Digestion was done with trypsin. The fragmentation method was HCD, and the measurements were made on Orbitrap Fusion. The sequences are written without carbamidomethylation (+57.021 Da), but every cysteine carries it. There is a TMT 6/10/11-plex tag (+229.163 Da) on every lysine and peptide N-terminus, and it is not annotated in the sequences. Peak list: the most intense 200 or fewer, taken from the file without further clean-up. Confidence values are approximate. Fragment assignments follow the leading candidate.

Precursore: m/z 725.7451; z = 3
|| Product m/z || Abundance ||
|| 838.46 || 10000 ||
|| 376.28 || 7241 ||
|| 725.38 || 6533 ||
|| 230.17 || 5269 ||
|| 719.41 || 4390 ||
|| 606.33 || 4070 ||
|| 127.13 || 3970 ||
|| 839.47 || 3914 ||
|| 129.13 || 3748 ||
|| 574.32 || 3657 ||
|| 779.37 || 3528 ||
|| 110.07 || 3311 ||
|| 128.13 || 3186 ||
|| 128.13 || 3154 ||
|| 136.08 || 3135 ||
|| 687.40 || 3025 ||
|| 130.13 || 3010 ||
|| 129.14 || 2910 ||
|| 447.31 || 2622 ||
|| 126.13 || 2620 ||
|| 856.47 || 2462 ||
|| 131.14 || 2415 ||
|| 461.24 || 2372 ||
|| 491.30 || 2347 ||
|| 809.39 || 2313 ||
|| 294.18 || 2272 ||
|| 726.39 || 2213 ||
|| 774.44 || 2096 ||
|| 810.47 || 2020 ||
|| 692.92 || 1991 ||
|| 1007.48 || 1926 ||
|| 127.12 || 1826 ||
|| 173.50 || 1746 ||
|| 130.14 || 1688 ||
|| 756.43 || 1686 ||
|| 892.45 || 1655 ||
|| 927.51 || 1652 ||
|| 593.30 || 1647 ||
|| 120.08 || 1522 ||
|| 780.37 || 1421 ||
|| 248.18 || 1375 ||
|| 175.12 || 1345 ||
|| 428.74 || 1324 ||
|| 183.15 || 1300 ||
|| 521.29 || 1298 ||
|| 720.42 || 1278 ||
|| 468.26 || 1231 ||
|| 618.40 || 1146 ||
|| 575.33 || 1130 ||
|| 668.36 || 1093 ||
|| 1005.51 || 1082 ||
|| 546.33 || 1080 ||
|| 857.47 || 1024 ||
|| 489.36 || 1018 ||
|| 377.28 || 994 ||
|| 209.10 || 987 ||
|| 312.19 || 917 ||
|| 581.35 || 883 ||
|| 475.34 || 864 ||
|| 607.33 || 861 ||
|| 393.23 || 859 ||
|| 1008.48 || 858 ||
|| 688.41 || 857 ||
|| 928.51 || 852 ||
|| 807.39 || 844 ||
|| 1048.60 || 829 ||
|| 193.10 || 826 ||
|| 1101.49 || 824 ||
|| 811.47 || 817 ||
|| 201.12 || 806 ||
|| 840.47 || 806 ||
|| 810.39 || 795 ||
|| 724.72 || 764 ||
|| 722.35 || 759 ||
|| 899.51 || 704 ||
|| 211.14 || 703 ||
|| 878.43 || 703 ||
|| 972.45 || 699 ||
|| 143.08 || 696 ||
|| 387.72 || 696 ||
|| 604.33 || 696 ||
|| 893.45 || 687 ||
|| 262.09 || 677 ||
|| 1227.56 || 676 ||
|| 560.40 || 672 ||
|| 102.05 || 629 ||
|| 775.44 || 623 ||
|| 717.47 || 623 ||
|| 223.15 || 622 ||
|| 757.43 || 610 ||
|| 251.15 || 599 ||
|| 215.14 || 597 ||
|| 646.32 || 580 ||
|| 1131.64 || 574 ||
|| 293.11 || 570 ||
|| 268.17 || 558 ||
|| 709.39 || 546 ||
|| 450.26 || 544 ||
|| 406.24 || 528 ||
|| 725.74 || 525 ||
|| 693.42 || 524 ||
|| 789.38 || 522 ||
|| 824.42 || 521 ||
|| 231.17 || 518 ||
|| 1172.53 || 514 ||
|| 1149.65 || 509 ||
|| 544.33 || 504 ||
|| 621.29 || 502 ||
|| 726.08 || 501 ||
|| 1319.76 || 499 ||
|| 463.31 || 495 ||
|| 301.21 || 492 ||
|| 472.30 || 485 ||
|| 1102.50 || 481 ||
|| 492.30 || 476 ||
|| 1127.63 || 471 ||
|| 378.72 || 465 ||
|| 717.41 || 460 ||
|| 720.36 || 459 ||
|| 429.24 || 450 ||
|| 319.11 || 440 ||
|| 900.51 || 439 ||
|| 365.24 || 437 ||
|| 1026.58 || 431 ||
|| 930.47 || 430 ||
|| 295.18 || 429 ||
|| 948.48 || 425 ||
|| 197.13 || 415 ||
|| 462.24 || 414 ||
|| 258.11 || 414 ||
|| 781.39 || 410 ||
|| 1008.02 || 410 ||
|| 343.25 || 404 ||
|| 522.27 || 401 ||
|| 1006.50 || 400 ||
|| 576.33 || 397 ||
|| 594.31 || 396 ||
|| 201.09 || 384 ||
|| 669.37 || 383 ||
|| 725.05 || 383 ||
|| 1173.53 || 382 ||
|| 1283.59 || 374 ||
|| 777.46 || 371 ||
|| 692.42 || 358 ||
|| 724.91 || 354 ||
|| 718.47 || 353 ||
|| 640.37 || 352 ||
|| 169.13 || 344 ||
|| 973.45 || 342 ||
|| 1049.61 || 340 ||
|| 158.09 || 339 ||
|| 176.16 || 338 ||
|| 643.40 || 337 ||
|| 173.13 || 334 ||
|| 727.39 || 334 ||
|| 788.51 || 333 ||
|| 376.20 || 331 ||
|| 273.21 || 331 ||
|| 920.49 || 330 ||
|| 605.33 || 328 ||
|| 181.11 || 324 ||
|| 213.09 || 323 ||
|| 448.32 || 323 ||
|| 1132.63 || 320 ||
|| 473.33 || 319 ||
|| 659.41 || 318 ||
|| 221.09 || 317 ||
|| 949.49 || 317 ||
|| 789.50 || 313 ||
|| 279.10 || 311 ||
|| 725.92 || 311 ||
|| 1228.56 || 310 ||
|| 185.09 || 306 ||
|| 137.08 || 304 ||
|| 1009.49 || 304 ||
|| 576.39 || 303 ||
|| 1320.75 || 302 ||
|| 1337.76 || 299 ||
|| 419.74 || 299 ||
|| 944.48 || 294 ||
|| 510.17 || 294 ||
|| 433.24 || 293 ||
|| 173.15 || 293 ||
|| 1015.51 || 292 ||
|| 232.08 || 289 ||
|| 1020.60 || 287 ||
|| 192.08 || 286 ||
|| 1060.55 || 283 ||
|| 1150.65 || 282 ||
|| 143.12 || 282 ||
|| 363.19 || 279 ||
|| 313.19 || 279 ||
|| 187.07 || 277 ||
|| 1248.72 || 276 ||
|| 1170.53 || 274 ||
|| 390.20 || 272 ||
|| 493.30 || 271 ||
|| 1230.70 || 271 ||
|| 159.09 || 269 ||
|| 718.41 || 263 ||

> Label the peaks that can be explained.
376.28 -> y1 | 491.30 -> y2 | 606.33 -> y3 | 719.41 -> y4 | 856.47 -> y5 | 428.74 -> y5^2 | 927.51 -> y6 | 1026.58 -> y7 | 1127.63 -> y8 | 1337.76 -> y10 | 450.26 -> b2 | 521.29 -> b3 | 668.36 -> b4 | 838.46 -> b6 | 1048.60 -> b8 | 1149.65 -> b9 | 1248.72 -> b10 | 1319.76 -> b11 | 419.74 -> y5-H2O^2 | 717.41 -> y11-NH3^2 | 1131.64 -> b9-H2O | 1230.70 -> b10-H2O | 365.24 -> a1 | 493.30 -> a3 | 640.37 -> a4 | 810.47 -> a6 | 1020.60 -> a8 | 725.74 -> p^3 | 268.17 -> GLP internal | 294.18 -> PIT-H2O internal | 312.19 -> PIT internal | 110.07 -> imm(H) | 120.08 -> imm(F) | 136.08 -> imm(Y) | 230.17 -> cleaved tag | 126.13 -> tag reporter | 127.12 -> tag reporter | 127.13 -> tag reporter | 128.13 -> tag reporter | 128.13 -> tag reporter | 129.13 -> tag reporter | 129.14 -> tag reporter | 130.13 -> tag reporter | 130.14 -> tag reporter | 131.14 -> tag reporter | 137.08 -> imm(Y)+i | 231.17 -> cleaved tag+i | 295.18 -> PIT-H2O internal+i | 313.19 -> PIT internal+i | 377.28 -> y1+i | 429.24 -> y5^2+i | 492.30 -> y2+i | 607.33 -> y3+i | 720.42 -> y4+i | 726.08 -> p^3+i | 811.47 -> a6+i | 839.47 -> b6+i | 840.47 -> b6+2i | 857.47 -> y5+i | 928.51 -> y6+i | 1049.61 -> b8+i | 1132.63 -> b9-H2O+i | 1150.65 -> b9+i | 1320.75 -> b11+i

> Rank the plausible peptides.
YGAFGLPITVAHLDDK [0.99]

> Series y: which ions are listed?
y1, y2, y3, y4, y5, y6, y7, y8 and y10.

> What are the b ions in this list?
b2, b3, b4, b6, b8, b9, b10 and b11.

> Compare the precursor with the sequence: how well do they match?
The mass error is -0.3 ppm, as the calculated m/z is 725.7453.